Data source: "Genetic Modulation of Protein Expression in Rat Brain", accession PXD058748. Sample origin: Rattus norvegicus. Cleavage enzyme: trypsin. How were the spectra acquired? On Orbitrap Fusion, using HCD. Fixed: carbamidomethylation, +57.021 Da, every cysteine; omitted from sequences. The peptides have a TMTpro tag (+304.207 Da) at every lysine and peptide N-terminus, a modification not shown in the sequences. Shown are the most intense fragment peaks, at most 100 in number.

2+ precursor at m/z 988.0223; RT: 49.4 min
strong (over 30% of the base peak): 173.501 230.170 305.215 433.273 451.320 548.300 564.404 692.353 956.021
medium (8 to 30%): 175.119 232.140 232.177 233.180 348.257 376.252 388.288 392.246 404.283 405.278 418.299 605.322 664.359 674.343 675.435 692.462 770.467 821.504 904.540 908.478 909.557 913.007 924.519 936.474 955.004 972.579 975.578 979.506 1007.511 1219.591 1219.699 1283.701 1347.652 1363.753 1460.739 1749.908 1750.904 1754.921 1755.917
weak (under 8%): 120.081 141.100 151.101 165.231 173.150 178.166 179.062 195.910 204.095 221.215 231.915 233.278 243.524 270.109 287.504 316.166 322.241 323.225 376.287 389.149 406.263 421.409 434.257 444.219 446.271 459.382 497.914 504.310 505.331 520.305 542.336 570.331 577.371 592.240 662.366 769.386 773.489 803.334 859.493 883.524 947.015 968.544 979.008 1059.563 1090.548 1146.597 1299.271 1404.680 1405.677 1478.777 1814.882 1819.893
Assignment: QDGSPFAM(ox)EQIK, probability 99%
Modified residues: oxidation on M8
Chemical formula: C74[13C]14H141N17[15N]4O27S
Theoretical neutral mass: 1974.0378 Da
Bonds covered: 10 of 11
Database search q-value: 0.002
Taxon: Rattus norvegicus
Observed mass: 1974.030 Da
Identified fragments: immonium F at 120.081, cleaved tag at 305.215, internal PFA at 316.166, a1 at 405.278, b1 at 433.273, y1 at 451.320, a2 at 520.305, b2 at 548.300, y2 at 564.404, internal PFAM(ox)E at 592.240, b3 at 605.322, a4 at 664.359, b4-H2O at 674.343, y3-NH3 at 675.435, b4 at 692.353, y3 at 692.462, y4 at 821.504, y5-CH4SO at 904.540, a6 at 908.478, b6 at 936.474, p-CH4SO++ at 956.021, y5 at 968.544, y6-CH4SO at 975.578, p-NH3++ at 979.506, b7 at 1007.511, b8-CH4SO at 1090.548, b9-CH4SO at 1219.591, y8-CH4SO at 1219.699, y8 at 1283.701, b10-CH4SO at 1347.652, y10-CH4SO at 1363.753, b11-CH4SO at 1460.739, y11-CH4SO at 1478.777